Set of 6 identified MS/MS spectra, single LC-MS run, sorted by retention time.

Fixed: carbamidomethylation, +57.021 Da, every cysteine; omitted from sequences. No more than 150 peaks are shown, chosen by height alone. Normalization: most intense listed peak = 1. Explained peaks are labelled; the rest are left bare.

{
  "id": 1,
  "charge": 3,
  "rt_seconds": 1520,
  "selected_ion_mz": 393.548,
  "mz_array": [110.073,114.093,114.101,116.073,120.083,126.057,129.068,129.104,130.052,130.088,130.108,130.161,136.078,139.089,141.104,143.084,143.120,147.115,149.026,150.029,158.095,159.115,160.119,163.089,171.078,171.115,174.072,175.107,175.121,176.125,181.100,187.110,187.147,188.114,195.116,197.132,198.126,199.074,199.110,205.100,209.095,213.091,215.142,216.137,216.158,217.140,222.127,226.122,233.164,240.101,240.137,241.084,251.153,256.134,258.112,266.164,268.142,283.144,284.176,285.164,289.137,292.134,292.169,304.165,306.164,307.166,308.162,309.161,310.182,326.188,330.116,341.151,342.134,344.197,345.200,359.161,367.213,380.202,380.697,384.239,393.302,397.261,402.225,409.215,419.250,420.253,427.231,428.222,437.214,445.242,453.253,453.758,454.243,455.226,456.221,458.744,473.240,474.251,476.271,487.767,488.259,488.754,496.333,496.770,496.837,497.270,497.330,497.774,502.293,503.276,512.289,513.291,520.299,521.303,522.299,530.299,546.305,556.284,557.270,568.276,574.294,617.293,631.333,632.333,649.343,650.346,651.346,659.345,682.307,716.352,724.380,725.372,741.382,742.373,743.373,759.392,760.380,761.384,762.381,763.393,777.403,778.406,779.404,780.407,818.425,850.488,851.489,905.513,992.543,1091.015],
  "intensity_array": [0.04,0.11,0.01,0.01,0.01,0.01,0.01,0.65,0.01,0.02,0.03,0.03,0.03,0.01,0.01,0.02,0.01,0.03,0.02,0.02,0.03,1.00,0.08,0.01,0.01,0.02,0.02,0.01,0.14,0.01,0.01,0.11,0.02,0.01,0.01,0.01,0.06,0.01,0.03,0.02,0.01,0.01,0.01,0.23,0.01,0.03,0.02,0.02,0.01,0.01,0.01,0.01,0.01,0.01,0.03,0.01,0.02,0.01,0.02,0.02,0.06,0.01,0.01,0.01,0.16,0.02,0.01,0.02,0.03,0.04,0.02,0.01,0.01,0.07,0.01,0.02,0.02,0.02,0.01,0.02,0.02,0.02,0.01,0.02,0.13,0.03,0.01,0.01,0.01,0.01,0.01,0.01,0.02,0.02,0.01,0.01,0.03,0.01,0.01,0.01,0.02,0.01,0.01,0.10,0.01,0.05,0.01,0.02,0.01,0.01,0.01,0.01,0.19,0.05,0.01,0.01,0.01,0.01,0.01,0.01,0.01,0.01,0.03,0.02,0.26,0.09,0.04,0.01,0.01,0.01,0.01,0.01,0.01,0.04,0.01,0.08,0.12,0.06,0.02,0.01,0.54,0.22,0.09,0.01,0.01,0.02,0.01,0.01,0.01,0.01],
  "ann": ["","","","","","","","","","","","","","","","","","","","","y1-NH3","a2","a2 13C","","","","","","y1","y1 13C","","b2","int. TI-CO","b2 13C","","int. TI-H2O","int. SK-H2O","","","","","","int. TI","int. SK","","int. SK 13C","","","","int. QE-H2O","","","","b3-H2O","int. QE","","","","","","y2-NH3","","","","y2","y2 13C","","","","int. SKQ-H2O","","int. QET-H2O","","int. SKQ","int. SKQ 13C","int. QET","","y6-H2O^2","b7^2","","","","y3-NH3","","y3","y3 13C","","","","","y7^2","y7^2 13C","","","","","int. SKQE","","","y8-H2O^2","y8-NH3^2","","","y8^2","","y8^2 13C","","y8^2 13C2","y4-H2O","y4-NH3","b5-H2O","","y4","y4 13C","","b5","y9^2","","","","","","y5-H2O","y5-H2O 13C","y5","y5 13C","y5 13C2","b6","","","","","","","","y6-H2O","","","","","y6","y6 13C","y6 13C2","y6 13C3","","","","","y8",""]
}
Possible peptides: {"SVSKQETIMR": "99%"}
Matched intensity: 67%
Order not shown by the fragments: none

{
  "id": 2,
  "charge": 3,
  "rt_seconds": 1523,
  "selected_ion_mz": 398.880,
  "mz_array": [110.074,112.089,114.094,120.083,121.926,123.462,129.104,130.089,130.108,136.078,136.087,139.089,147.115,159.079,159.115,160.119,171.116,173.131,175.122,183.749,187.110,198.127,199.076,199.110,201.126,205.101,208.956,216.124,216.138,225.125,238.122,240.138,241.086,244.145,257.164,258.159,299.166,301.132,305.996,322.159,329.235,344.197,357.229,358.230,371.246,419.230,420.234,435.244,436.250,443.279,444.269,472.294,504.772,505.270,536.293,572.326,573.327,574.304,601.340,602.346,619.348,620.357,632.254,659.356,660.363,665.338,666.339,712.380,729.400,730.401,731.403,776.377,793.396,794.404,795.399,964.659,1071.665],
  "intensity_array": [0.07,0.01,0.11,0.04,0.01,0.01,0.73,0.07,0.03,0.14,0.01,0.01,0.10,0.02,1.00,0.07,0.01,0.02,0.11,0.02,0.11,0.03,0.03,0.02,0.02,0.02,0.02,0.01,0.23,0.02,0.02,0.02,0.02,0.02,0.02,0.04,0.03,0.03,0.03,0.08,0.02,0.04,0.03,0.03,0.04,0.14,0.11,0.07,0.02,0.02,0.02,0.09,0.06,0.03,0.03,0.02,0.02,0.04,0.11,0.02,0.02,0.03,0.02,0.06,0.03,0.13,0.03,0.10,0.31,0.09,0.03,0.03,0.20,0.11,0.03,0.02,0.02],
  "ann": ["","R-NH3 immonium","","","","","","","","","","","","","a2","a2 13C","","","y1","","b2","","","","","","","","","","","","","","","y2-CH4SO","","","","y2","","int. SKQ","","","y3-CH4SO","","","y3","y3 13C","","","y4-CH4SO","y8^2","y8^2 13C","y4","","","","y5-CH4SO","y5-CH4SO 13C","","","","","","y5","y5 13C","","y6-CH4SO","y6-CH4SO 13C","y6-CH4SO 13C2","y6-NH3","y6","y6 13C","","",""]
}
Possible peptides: {"SVSKQETIM(+15.99)R": "99%"}
Matched intensity: 51%
Order not shown by the fragments: S1-V2, S3-K4

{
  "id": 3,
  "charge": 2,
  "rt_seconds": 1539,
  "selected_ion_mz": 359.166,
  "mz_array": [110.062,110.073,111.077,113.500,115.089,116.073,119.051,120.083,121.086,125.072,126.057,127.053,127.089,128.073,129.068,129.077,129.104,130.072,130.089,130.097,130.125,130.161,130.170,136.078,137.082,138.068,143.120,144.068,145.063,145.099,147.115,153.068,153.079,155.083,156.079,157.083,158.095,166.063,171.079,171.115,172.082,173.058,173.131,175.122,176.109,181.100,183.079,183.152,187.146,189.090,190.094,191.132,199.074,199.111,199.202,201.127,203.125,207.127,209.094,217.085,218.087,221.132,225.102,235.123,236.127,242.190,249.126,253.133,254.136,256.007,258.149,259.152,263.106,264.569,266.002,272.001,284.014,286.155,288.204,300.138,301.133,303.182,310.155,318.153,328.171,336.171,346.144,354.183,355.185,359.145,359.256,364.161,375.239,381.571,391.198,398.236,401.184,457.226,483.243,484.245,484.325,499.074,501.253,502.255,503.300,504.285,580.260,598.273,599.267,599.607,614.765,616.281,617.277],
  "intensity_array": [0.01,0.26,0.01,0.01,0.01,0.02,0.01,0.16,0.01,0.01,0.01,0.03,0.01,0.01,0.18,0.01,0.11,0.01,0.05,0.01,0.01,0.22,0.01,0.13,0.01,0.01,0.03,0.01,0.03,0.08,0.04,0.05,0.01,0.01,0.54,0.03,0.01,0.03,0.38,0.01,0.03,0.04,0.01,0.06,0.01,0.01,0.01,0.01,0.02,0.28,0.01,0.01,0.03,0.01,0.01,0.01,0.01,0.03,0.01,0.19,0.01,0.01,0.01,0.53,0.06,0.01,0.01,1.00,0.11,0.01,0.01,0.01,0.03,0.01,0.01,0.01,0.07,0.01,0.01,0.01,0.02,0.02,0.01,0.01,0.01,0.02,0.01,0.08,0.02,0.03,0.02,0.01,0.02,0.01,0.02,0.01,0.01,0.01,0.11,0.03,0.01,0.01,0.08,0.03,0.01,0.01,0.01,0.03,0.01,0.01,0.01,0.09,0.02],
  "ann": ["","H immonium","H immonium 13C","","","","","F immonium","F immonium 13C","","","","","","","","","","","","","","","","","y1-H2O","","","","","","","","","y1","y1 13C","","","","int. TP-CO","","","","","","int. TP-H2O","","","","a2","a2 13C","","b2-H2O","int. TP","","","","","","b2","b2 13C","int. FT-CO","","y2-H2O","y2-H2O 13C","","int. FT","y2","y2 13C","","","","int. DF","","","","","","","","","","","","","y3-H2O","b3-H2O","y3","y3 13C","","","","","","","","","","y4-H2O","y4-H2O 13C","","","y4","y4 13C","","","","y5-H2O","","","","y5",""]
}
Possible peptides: {"TDFTPH": "99%"}
Matched intensity: 63%
Order not shown by the fragments: none

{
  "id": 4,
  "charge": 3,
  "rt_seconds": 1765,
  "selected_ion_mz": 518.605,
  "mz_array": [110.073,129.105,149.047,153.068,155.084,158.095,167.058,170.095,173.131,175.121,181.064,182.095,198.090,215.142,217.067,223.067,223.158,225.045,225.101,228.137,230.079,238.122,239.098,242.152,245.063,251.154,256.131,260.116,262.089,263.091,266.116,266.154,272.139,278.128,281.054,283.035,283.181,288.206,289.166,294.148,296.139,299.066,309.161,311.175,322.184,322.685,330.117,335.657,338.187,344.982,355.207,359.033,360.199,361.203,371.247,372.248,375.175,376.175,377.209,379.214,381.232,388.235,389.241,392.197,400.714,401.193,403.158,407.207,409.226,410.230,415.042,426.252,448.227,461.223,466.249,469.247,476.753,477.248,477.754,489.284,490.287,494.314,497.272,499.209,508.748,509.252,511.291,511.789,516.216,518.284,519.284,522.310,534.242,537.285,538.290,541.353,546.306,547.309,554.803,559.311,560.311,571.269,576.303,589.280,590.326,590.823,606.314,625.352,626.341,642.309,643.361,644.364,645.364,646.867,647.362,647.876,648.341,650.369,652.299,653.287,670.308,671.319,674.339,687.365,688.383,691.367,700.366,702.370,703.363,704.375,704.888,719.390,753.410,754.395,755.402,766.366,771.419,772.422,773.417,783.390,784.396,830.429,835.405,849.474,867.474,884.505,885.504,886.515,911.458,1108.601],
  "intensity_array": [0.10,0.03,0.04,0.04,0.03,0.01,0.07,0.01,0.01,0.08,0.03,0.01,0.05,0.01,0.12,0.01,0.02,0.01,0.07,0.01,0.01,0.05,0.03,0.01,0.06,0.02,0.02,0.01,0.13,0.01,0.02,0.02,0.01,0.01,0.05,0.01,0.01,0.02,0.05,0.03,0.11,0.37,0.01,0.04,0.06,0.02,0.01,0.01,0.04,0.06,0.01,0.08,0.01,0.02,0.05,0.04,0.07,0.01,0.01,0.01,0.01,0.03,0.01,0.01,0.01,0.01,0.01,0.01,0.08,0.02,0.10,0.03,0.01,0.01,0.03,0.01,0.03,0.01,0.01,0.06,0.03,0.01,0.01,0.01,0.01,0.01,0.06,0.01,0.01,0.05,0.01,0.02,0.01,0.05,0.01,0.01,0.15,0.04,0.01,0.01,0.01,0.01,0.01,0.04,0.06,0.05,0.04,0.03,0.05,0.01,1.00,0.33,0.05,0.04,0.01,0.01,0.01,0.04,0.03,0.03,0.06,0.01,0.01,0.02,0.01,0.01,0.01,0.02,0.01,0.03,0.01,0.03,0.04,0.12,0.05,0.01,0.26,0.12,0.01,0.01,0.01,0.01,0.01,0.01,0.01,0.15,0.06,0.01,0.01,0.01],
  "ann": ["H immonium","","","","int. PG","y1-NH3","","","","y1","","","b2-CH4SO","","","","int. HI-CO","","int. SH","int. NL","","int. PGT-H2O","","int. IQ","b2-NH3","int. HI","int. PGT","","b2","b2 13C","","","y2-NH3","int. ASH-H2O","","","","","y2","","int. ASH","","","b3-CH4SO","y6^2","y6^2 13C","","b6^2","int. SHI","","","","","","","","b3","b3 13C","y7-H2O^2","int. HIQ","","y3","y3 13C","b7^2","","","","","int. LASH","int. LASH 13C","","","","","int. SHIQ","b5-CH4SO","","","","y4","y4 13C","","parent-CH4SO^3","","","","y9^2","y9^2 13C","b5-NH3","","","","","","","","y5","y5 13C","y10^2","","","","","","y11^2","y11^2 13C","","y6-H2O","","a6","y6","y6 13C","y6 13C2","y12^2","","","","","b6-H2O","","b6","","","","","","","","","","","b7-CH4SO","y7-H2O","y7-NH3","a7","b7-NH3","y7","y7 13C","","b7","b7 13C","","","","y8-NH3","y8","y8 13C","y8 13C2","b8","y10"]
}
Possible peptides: {"M(+15.99)NLASHIQPGTVNR": "99%"}
Matched intensity: 66%
Order not shown by the fragments: M1-N2

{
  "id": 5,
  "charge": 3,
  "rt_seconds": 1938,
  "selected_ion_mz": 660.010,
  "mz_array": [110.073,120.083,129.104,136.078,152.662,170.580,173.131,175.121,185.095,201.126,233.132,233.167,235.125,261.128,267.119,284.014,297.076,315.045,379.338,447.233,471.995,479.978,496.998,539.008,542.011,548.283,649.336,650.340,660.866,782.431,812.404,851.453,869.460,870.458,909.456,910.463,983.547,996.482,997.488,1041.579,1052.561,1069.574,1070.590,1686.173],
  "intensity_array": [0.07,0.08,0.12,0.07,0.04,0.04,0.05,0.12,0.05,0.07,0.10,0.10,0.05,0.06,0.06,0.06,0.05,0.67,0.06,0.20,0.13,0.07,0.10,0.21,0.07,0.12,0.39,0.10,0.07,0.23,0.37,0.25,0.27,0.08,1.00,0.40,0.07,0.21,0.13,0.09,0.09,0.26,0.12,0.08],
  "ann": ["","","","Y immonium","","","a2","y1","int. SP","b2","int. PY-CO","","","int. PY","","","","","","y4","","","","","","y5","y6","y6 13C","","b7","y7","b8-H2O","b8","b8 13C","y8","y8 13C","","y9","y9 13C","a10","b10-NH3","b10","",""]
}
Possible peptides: {"LSRPEAQSLSPYTTSANR": "99%"}
Matched intensity: 67%
Order not shown by the fragments: L1-S2, R3-Q7, S15-N17

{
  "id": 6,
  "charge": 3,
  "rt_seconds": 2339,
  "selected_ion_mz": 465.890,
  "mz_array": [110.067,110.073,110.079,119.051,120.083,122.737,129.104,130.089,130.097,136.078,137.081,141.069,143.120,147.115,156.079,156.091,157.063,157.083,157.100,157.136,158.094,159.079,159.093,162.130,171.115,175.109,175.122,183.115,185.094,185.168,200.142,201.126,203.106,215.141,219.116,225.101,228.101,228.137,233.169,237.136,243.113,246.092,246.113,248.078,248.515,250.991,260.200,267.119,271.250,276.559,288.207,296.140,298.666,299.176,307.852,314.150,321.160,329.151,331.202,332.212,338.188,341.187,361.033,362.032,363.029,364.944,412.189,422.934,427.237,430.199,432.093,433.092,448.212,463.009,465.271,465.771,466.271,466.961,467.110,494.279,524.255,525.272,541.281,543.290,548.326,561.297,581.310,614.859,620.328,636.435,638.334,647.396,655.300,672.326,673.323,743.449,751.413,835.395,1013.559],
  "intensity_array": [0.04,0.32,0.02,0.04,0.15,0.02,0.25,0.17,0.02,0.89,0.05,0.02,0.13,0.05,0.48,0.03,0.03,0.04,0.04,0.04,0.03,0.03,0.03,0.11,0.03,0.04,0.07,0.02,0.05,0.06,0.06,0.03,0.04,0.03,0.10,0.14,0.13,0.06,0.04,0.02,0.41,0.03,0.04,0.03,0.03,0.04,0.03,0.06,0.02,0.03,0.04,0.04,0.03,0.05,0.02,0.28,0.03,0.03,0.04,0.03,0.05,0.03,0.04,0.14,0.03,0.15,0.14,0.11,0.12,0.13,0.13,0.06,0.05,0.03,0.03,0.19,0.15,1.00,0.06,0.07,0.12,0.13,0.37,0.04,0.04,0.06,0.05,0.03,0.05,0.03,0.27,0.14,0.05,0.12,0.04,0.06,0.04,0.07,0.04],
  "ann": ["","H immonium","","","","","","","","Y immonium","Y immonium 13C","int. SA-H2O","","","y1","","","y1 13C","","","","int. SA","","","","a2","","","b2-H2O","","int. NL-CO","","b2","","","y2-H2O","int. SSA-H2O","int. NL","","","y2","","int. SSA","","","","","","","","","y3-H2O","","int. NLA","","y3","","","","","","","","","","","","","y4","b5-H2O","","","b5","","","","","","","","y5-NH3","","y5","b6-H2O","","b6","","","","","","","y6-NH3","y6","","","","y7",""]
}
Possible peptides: {"TTSSAIYMNLASH": "90%"}
Matched intensity: 44%
Order not shown by the fragments: S3-A5

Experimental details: Sample organism: Homo sapiens. Fragmented using HCD.